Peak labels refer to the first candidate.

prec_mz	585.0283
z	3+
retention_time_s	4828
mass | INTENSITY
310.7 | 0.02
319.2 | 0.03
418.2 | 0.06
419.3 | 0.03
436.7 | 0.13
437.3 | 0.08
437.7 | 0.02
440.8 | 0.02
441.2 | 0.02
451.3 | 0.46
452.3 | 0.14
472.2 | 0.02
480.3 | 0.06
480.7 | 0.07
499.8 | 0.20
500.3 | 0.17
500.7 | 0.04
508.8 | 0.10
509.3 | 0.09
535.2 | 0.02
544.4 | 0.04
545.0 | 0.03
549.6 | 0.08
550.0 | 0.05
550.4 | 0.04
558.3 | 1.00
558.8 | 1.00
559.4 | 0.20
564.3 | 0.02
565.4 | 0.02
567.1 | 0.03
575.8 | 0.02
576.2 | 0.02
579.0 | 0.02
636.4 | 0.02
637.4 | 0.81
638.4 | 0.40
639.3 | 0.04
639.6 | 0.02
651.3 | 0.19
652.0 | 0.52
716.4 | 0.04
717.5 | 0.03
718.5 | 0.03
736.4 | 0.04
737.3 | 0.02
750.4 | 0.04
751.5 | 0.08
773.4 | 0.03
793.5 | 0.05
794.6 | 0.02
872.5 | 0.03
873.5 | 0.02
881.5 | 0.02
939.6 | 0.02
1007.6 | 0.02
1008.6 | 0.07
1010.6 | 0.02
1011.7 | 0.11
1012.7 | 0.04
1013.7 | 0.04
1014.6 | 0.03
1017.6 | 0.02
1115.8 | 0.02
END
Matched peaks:
558.8,b9 2+
637.4,y2
451.3,y1
638.4,y2 isotope
499.8,b8-H2O 2+
651.3,b10 2+
452.3,y1 isotope
436.7,b6 2+
508.8,b8 2+
480.3,b7 2+
793.5,y4
736.4,y3
716.4,b4
872.5,b6
773.4,b5
1115.8,b9
440.8,y5 2+
794.6,y4 isotope
873.5,b6 isotope
Candidate: (+304.21)-AQVLGVSGVWK(+304.21) with an M+1 precursor [0.90]; else (+304.21)-NGEISVLVVSK(+304.21) [0.05]
Modifications: a TMTpro tag on the N-terminus and a TMTpro tag on K11 | Formula: C69[13C]14H136N16[15N]4O20 | Calculated mass: 1751.0591 Da | Bonds covered: 7 of 10 | Residues whose order the peaks leave open: A1-L4

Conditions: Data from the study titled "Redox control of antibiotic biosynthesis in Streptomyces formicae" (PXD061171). The material is from Streptomyces formicae. The sample: material: whole-cell biomass; medium: SFM agar; time: 5 days growth. The digesting enzyme was trypsin. Fragmentation: CID; instrument: Orbitrap Eclipse. Expect fragment mass errors of up to 0.5 m/z.